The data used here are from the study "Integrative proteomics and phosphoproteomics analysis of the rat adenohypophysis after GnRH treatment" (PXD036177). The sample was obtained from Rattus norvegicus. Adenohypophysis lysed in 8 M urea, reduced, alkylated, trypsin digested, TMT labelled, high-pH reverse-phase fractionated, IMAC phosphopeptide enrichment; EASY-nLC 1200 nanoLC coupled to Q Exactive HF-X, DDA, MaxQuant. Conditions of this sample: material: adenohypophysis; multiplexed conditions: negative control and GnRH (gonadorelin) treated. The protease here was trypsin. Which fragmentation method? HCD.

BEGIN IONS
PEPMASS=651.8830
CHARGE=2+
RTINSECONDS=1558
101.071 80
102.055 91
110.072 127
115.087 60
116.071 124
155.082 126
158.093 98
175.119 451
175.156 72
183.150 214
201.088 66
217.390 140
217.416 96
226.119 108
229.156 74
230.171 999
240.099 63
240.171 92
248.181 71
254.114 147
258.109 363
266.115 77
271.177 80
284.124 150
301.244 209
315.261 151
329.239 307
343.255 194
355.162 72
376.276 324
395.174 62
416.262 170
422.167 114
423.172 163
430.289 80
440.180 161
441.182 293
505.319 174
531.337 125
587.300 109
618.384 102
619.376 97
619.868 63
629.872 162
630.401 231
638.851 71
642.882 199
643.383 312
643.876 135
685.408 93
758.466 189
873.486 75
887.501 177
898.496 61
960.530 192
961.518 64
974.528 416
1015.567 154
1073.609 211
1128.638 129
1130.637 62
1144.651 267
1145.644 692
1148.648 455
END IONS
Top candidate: (tmt)-VTTVQEQLR
Certainty: near certain
Mods: a TMT 6/10/11-plex tag on the N-terminus | Error: +0.6 ppm | Matched intensity: 41% | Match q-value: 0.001 | Species: Rattus norvegicus | Measured neutral mass: 1301.751 Da | Termini: one end was not made by the enzyme
Peak assignments: 101.071 [imm. Q], 102.055 [imm. E], 158.093 [y(1)-NH3], 175.119 [y(1)], 230.171 [cleaved tag], 271.177 [y(2)-NH3], 301.244 [a(1)], 329.239 [b(1)], 416.262 [y(3)], 430.289 [b(2)], 531.337 [b(3)], 630.401 [b(4)], 642.882 [precursor-H2O(2+)], 643.383 [precursor-H2O(2+) iso1], 758.466 [b(5)], 873.486 [y(7)], 887.501 [b(6)], 974.528 [y(8)], 1015.567 [b(7)], 1128.638 [b(8)]